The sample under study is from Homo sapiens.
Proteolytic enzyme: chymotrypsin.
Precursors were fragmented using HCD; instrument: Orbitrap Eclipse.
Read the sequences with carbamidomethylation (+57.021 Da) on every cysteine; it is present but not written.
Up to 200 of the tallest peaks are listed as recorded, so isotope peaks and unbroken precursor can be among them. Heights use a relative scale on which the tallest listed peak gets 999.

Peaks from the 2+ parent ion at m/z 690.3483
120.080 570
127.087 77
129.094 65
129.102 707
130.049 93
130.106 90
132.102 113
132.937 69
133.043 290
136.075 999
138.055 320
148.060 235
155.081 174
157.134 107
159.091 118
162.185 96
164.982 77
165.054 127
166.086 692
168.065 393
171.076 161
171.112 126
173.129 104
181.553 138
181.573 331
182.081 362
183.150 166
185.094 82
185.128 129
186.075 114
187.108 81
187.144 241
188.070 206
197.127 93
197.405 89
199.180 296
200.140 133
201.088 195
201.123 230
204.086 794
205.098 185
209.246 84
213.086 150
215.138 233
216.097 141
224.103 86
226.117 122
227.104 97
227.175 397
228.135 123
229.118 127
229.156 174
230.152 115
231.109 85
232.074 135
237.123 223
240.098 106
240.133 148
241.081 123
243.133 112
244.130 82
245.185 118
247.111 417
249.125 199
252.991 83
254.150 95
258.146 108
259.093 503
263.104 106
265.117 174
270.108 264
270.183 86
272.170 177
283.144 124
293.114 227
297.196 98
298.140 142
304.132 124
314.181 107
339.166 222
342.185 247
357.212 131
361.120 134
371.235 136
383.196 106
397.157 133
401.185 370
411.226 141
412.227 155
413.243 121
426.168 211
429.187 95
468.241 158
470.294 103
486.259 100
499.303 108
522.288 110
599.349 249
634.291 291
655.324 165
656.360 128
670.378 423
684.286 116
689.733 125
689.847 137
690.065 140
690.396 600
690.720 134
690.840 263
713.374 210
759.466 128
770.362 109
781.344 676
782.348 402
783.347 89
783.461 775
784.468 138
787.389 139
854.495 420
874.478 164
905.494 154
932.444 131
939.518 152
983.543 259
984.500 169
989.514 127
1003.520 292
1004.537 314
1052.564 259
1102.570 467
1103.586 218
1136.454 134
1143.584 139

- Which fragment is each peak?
  Imm-F 120.080, Imm-C(cam) 133.043, y_1 166.086, a_2 230.152, y_2 237.123, b_2-H2O 240.133, b_2 258.146, b_3 357.212, internal AEC 361.120, y_3 397.157, b_4 470.294, b_5 599.349, b_6 670.378, y_7 781.344, y_7 M+1 782.348, y_7 M+2 783.347, b_7 783.461, b_7 M+1 784.468, b_8 854.495, b_9 983.543, b_10 1143.584

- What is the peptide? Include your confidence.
  1) KEVIEAIAECAF (prob. 0.99)

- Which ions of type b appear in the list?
  b2, b3, b4, b5, b6, b7, b8, b9 and b10.

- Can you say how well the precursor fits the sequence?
  Taking 690.3474 as the calculated m/z, the error equals +1.3 ppm.

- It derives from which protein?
  1-phosphatidylinositol 4,5-bisphosphate phosphodiesterase beta-1 (PLCB1, Q9NQ66), residues 389 to 400.